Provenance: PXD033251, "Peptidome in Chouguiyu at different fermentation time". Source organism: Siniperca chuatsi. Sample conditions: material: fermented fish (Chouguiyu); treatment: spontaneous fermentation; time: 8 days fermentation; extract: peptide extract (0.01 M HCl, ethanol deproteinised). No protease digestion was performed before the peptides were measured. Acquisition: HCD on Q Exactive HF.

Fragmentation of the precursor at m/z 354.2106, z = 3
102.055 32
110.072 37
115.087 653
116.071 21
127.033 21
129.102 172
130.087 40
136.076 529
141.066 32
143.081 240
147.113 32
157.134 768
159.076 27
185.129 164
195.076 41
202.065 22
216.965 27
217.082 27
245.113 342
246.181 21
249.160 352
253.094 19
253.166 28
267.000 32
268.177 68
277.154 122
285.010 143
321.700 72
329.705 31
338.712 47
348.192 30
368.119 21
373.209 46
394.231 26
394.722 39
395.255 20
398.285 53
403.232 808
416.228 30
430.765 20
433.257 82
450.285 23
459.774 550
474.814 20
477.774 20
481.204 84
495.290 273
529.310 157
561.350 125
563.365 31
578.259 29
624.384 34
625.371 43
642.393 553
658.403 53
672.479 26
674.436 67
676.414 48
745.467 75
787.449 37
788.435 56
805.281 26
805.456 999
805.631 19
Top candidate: AALYLRKPE 0.99
PTMs: none | Formula: C49H81N13O13 | Precursor error: +2.2 ppm | Source protein: Slow skeletal muscle myosin heavy chain (F6KPD8) | Position in protein: 13-21
Interpreted peaks:
ion	m/z
y2	245.113
y3	373.209
y4	529.310
y5	642.393
y5^2	321.700
y6	805.456
y6^2	403.232
y7^2	459.774
y8^2	495.290
b2	143.081
y5-H2O	624.384
y5-NH3	625.371
y6-H2O	787.449
y6-NH3	788.435
y6-H2O^2	394.231
y6-NH3^2	394.722
a2	115.087
int AL-CO	157.134
int AL	185.129
int LY-CO	249.160
int LY	277.154
int ALY	348.192
int LRK	398.285
int YLR	433.257
int YLRK	561.350
immonium E	102.055
immonium Y	136.076